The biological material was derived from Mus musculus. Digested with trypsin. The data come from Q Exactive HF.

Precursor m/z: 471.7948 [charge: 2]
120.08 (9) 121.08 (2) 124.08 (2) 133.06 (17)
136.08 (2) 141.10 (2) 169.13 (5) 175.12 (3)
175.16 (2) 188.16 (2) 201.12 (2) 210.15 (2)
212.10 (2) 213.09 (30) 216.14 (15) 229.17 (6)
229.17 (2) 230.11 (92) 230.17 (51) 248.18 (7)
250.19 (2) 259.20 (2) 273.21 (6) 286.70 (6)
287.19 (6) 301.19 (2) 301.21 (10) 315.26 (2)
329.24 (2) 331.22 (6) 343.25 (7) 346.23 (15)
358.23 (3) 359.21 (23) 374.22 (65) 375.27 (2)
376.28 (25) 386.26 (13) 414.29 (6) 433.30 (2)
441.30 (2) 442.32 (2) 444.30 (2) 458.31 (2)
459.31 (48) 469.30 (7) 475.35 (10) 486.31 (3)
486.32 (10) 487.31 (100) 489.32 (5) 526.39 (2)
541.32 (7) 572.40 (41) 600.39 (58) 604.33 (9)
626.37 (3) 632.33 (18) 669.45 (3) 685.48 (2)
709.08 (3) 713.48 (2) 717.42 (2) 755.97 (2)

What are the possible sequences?
- (tmt)-GSILIPN - 98%

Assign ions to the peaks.
y1 = 133.06, y2 = 230.11, b1 = 287.19, b2 = 374.22, b3 = 487.31, b4 = 600.39, b5 = 713.48, y2-H2O = 212.10, y2-NH3 = 213.09, b3-H2O = 469.30, a1 = 259.20, a2 = 346.23, a3 = 459.31, a4 = 572.40, a5 = 685.48, internal-SI = 201.12, whole tag = 230.17

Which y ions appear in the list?
y1 and y2.

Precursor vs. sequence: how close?
Theory gives m/z 471.7947; the error is then +0.2 ppm.

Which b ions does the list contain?
b1, b2, b3, b4 and b5.